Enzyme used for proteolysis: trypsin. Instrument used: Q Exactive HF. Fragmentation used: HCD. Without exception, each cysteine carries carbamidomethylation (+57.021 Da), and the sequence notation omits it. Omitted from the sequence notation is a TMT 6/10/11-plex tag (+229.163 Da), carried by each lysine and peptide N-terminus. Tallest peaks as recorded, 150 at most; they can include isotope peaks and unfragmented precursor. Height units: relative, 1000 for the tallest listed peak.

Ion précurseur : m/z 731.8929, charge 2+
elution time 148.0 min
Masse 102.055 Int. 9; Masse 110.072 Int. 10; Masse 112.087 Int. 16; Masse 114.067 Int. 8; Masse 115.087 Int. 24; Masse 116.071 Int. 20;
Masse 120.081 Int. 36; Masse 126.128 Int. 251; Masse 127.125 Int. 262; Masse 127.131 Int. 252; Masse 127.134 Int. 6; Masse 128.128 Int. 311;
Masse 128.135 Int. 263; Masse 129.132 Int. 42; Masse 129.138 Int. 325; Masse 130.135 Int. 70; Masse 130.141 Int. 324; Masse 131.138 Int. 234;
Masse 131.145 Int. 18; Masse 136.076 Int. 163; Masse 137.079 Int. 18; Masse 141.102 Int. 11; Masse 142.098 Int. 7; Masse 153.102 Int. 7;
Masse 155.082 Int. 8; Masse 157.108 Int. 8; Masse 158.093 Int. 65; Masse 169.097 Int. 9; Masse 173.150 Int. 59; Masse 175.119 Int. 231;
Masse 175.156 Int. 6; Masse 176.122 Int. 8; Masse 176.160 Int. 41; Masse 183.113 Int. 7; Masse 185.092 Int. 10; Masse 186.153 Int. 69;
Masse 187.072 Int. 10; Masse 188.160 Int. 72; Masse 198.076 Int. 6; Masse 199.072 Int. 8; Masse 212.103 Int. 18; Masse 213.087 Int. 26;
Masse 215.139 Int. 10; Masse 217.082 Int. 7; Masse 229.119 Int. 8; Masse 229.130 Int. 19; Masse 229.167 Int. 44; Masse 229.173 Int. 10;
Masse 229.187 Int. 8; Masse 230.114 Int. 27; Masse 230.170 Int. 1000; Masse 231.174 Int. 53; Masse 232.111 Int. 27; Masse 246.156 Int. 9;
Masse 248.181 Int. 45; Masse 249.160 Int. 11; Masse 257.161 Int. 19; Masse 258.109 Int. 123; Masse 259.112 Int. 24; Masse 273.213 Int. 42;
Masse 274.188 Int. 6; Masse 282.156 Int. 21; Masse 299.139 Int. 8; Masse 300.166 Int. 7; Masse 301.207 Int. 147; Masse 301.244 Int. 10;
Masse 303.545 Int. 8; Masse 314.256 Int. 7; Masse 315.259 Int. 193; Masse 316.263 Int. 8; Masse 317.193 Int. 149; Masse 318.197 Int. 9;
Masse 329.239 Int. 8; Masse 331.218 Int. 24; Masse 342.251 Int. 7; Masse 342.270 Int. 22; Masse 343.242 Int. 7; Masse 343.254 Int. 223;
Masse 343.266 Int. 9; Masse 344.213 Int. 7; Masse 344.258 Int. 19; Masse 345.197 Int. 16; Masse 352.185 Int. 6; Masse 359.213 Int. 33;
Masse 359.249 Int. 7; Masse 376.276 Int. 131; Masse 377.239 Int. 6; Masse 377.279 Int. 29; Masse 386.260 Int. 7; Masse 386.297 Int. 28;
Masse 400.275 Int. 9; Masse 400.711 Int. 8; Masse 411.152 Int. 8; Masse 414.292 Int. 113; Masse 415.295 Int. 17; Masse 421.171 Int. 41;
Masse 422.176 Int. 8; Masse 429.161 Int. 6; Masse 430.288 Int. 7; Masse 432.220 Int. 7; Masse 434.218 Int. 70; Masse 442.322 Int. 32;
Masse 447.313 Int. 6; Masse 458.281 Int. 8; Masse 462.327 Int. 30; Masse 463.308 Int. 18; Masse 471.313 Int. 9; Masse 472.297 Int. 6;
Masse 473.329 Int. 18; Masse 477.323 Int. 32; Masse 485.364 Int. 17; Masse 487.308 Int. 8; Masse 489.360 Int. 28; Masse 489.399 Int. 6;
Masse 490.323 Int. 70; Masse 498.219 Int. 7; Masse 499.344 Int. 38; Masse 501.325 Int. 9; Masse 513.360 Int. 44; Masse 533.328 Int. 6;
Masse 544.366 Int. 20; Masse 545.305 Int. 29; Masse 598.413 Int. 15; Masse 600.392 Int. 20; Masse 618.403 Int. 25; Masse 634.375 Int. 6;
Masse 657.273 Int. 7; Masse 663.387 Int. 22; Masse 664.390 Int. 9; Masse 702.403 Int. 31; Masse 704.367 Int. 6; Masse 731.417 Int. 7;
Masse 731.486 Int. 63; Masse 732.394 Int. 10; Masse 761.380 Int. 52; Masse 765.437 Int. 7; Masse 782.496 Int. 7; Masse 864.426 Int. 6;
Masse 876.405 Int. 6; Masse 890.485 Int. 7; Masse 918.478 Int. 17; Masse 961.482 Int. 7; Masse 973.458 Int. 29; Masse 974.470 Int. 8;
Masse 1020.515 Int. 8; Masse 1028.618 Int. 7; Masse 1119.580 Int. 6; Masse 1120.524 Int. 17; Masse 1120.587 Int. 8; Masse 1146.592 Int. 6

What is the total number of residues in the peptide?
11 residues in total.

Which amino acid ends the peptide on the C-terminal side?
R, arginine.

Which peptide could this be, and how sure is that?
IFPDSELDAAR, very high

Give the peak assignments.
102.055 is E immonium; 112.087 is R-NH3 immonium; 120.081 is F immonium; 126.128 is tag reporter; 127.125 is tag reporter; 127.131 is tag reporter; 127.134 is tag reporter; 128.128 is tag reporter; 128.135 is tag reporter; 129.132 is tag reporter; 129.138 is tag reporter; 130.135 is tag reporter; 130.141 is tag reporter; 131.138 is tag reporter; 131.145 is tag reporter; 157.108 is y1-H2O+; 158.093 is y1-NH3+; 175.119 is y1+; 176.122 is y1+ isotope; 229.130 is y2-NH3+; 230.170 is tag ion; 231.174 is tag ion isotope; 246.156 is y2+; 258.109 is DAA internal; 259.112 is DAA internal isotope; 300.166 is y3-NH3+; 315.259 is a1+; 316.263 is a1+ isotope; 317.193 is y3+; 318.197 is y3+ isotope; 343.254 is b1+; 344.258 is b1+ isotope; 429.161 is PDSE internal; 432.220 is y4+; 462.327 is a2+; 490.323 is b2+; 545.305 is y5+; 657.273 is PDSELD internal; 702.403 is b4+; 761.380 is y7+; 876.405 is y8+; 890.485 is a6+; 918.478 is b6+; 973.458 is y9+; 974.470 is y9+ isotope; 1120.524 is y10+; 1146.592 is b8+
Further peaks fit a co-eluting peptide: IVGVTTLDCVR, 2+, precursor 731.42. Ions: 274.188 is y2+; 434.218 is y3+; 442.322 is b2+; 499.344 is b3+; 598.413 is b4+; 864.426 is y7+; 1020.515 is y9+; 1028.618 is b8+; 1119.580 is y10+